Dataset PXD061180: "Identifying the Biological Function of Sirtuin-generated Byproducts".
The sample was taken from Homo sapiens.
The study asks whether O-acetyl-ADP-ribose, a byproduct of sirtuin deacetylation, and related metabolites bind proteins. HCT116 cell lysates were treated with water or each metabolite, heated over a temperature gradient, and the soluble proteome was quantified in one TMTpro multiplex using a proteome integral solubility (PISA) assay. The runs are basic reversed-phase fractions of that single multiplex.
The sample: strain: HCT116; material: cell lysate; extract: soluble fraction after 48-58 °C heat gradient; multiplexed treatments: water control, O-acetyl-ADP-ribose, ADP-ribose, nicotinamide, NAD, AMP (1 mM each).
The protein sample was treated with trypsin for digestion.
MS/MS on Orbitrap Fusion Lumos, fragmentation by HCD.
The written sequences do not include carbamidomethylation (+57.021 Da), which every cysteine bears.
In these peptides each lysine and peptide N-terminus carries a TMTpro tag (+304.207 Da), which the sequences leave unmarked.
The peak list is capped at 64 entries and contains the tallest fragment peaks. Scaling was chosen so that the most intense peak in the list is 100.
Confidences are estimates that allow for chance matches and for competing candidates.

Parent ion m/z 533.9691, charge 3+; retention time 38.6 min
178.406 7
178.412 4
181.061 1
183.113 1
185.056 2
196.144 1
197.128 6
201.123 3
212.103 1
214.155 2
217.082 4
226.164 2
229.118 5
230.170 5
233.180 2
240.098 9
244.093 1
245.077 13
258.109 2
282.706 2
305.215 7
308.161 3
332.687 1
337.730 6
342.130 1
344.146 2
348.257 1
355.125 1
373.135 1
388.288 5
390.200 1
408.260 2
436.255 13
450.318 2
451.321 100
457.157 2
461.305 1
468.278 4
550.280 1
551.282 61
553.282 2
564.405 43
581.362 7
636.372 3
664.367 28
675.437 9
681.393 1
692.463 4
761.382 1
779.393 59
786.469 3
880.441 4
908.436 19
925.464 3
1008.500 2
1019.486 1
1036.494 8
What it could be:
#1 MDLDEQLK	99%
Intensity explained: 83%
Bond coverage: 7 of 7
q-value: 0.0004
Protein match: Transcription elongation factor SPT5 (SUPT5H, O00267)
Protein positions: 1067-1074
Precursor neutral mass: 1598.885 Da
Residues whose order the peaks leave open: none
Identified fragments:
178.406 7 unknown
178.412 4 unknown
181.061 1 unknown
183.113 1 unknown
185.056 2 unknown
196.144 1 unknown
197.128 6 unknown
201.123 3 internal DL-CO
212.103 1 unknown
214.155 2 unknown
217.082 4 internal DE-CO
226.164 2 y1++
229.118 5 internal DL
230.170 5 unknown
233.180 2 unknown
240.098 9 internal EQ-H2O
244.093 1 unknown
245.077 13 internal DE
258.109 2 internal EQ
282.706 2 y2++
305.215 7 tag ion
308.161 3 unknown
332.687 1 unknown
337.730 6 unknown
342.130 1 unknown
344.146 2 internal DLD
348.257 1 unknown
355.125 1 internal DEQ-H2O
373.135 1 internal DEQ
388.288 5 unknown
390.200 1 unknown
408.260 2 a1
436.255 13 b1
450.318 2 unknown
451.321 100 y1
457.157 2 unknown
461.305 1 unknown
468.278 4 unknown
550.280 1 unknown
551.282 61 b2
553.282 2 unknown
564.405 43 y2
581.362 7 unknown
636.372 3 a3
664.367 28 b3
675.437 9 y3-NH3
681.393 1 unknown
692.463 4 y3
761.382 1 b4-H2O
779.393 59 b4
786.469 3 unknown
880.441 4 a5
908.436 19 b5
925.464 3 unknown
1008.500 2 a6
1019.486 1 unknown
1036.494 8 b6